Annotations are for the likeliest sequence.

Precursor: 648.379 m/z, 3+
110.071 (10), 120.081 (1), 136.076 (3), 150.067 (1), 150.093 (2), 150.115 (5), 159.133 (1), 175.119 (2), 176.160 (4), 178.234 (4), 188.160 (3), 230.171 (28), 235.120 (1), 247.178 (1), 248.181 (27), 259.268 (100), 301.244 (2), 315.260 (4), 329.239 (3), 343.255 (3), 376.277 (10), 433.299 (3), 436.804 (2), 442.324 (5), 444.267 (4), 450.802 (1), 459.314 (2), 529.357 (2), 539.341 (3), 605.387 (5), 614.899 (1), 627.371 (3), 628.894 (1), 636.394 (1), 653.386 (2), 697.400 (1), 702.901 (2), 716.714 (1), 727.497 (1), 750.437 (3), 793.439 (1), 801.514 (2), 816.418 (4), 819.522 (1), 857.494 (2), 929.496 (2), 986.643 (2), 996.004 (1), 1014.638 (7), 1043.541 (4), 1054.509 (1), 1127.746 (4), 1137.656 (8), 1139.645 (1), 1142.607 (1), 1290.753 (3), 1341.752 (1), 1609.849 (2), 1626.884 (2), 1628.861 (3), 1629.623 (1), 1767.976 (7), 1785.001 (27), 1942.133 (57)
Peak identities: y1+ (376.28), y2+ (539.34), y3+ (653.39), y4+ (816.42), y5+ (929.50), y6+ (1043.54), y7+ (1142.61), y8++ (750.44), b1+ (329.24), b2+ (444.27), b4++ (450.80), b5+ (1014.64), b7+ (1290.75), b8++ (702.90), a1+ (301.24), a5+ (986.64), immonium Y (136.08), intact tag (230.17)
Interpretation: (+229.16)-VDK(+229.16)VNIM(+31.99)NYK(+229.16) (confidence 40%)

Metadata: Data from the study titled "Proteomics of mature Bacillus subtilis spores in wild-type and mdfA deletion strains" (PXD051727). The biological material was derived from Bacillus subtilis PY79. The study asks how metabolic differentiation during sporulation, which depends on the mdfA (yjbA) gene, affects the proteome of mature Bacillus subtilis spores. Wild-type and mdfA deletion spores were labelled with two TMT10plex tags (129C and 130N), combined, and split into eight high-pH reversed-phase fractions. The protease here was trypsin. Acquired on Orbitrap Fusion.